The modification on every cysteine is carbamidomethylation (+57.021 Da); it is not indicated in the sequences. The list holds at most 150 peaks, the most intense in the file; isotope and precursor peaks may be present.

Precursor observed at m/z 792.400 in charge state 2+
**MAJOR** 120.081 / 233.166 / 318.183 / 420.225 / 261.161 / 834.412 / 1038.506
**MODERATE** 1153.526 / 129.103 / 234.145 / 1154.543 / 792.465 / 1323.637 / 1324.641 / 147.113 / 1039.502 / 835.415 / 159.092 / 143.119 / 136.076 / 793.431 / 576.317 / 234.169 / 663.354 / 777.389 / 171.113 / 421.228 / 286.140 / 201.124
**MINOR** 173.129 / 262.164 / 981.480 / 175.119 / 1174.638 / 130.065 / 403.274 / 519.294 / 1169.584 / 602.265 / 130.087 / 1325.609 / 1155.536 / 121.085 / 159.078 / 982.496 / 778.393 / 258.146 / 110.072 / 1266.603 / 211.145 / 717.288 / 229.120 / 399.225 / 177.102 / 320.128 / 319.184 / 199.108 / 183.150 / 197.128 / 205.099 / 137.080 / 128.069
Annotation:
ion	m/z
imm. F	120.081
imm. F iso1	121.085
y1-H2O	129.103
y1-NH3	130.087
int(LG-CO)	143.119
y1	147.113
imm. W	159.092
int(LG)	171.113
int(GF-CO)	177.102
int(LD-CO)	201.124
int(GF)	205.099
int(LD)	229.120
a2	233.166
y2	234.145
a2 iso1	234.169
b2	261.161
b2 iso1	262.164
int(GLD)	286.140
b3	318.183
b3 iso1	319.184
int(DGF)	320.128
int(LGLD)	399.225
y3	420.225
y3 iso1	421.228
y4	519.294
y5	576.317
y6	663.354
y7	777.389
y7 iso1	778.393
y8	834.412
y8 iso1	835.415
y9	981.480
y10	1038.506
y10 iso1	1039.502
y11	1153.526
y12	1266.603
y13	1323.637
y13 iso1	1324.641
Top candidate: FLGLDGFGNSGVWSK
Estimated probability: 0.99
Formula: C74H106N18O21; Backbone bonds with an ion: 13 of 14; Order not shown by the fragments: F1-L2

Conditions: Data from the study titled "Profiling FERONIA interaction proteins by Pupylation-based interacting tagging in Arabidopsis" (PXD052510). Organism: Arabidopsis thaliana. Recorded for this sample: strain: Col-0; extract: anti-FLAG immunoprecipitation of pupylated proteins. Proteins were digested with trypsin. Run on Orbitrap Fusion Lumos, fragmented with HCD.